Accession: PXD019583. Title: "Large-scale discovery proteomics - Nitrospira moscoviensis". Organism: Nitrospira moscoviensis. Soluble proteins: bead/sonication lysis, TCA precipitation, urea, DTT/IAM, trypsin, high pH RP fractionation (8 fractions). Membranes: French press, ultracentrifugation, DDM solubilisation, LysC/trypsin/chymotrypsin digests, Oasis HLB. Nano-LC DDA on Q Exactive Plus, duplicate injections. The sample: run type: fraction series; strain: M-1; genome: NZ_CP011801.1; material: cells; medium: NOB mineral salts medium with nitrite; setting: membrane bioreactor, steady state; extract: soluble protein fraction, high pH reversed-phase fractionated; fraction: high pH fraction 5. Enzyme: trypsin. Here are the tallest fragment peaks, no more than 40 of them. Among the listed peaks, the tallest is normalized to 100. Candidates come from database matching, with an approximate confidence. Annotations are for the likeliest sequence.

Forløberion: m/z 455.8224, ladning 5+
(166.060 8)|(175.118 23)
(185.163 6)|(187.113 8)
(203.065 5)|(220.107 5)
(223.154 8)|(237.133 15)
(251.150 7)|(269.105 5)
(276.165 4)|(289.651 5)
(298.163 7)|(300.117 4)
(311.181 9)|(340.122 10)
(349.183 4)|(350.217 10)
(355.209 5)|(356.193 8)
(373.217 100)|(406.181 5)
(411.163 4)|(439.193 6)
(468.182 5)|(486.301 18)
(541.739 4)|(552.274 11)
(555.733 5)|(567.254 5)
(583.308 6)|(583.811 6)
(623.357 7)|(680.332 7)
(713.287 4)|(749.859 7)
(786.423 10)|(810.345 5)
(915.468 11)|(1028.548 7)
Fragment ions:
- 175.118: y(1)
- 185.163: a(2)
- 187.113: y(3) 2+
- 203.065: internal SD
- 223.154: internal HL-CO
- 237.133: internal VH
- 251.150: internal HL
- 269.105: internal MH
- 276.165: y(2)
- 300.117: internal PSD
- 340.122: internal HSD
- 350.217: b(3)
- 355.209: y(3)-H2O
- 356.193: y(3)-NH3
- 373.217: y(3)
- 411.163: internal HSDA
- 439.193: internal VHSD
- 486.301: y(4)
- 552.274: b(5)
- 583.308: y(9) 2+
- 583.811: y(9) 2+ 13C
- 623.357: y(5)
- 680.332: b(7)
- 749.859: y(12) 2+
- 786.423: y(6)
- 915.468: y(7)
- 1028.548: y(8)
Proposed peptides: {"LVHSDAGPSDMHLEYHIPTR": "near certain, 99%"}
PTMs: none
Elemental formula: C99H151N29O31S
Theoretical neutral mass: 2274.0852 Da
Bond coverage: 13 of 19
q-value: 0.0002
From protein: Large ribosomal subunit assembly factor BipA (bipA, A0A0K2GJ89)
Location: 440-459
Species: Nitrospira moscoviensis
Precursor neutral mass: 2274.076 Da